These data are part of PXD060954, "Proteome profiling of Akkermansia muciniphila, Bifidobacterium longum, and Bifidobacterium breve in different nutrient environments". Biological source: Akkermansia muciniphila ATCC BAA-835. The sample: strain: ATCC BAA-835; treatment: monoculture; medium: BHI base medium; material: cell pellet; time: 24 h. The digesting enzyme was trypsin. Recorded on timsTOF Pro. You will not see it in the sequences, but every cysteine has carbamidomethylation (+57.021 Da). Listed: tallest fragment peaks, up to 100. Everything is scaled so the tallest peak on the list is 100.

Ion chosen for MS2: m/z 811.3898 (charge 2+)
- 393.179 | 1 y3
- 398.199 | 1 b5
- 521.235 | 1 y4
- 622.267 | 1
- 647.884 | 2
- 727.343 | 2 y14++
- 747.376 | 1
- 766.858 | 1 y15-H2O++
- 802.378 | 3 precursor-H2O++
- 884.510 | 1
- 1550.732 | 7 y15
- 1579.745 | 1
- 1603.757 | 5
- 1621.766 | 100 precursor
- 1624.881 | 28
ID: APGTAEGTTTITQDMK [90%]
Modified residues: none; Elemental formula: C66H112N18O27S; Share of listed intensity explained: 74%; Taxon: Akkermansia muciniphila; Observed mass: 1620.765 Da; Residues whose order the peaks leave open: G3-A5, E6-T12, D14-K16